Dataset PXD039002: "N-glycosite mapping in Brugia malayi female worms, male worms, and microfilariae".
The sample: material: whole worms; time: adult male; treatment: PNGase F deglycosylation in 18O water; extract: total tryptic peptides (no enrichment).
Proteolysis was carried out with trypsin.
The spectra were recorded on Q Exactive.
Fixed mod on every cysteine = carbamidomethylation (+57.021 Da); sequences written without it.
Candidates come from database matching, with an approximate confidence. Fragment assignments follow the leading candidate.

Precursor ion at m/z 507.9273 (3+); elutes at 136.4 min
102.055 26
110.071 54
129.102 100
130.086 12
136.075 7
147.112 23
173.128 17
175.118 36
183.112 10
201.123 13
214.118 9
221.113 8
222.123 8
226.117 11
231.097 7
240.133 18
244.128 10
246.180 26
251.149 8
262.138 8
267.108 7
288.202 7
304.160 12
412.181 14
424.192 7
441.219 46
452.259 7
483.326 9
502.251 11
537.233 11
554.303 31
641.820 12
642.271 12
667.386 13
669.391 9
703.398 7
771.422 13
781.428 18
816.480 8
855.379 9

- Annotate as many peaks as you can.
  175.12 [y1 +R]; 304.16 [y2 +E]; 441.22 [y3 +H]; 221.11 [y3++]; 554.30 [y4 +L]; 667.39 [y5 +L]; 781.43 [y6 +N]; 641.82 [y11++]; 240.13 [b2 +[Gln->pyro-Glu]-QK]; 412.18 [b4 +GD]; 642.27 [b6 +TE]; 855.38 [b8 +VN]; 424.19 [y3-NH3]; 222.12 [b2-H2O]; 502.25 [parent-NH3+++]; 214.12 [VN internal]; 231.10 [TE internal]; 251.15 [LH internal]; 267.11 [HE internal]; 102.06 [immonium E]; 110.07 [immonium H]

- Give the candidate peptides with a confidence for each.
  * [Gln->pyro-Glu]-QKGDTEVNLLHER | 0.99

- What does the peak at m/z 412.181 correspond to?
  The ion observed at m/z 412.181 is b4. It represents the first 4 residues (QKGD), charge 1+.

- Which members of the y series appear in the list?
  y1, y2, y3, y4, y5, y6 and y11.

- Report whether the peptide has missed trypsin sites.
  1 in total, after K2.

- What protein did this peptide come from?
  Major antigen, putative (Bma-lfi-1.1, A0A4E9FCT2), residues 760 to 772 (other genes whose proteins hold it: 1).